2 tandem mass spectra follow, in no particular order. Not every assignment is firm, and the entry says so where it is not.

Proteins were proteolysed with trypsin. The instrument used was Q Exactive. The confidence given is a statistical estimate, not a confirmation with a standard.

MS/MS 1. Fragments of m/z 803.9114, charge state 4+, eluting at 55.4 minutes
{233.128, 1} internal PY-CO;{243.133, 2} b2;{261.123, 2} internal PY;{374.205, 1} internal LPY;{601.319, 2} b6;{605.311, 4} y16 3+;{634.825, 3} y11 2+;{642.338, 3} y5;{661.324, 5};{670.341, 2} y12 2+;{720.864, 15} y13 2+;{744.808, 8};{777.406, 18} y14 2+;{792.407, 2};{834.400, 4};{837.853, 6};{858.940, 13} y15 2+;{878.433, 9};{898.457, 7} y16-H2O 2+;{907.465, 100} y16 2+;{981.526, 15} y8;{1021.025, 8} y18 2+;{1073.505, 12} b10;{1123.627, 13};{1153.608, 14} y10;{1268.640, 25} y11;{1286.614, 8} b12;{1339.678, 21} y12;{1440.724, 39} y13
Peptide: IELSSAQQTDVNLPYITADATGPK[Carbamidomethyl]HMNIK
Match probability: 70%

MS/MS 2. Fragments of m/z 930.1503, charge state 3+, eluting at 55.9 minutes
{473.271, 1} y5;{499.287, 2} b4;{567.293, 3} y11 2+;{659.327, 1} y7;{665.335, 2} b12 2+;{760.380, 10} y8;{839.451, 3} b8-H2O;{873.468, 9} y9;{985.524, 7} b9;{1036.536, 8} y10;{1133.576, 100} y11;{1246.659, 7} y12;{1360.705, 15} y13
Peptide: [Carbamidomethyl]-AKIELSSAQQTDVNLPYITADATGPK
Match probability: 25%
Also possible: AK[Carbamidomethyl]IELSSAQQTDVNLPYITADATGPK [10%]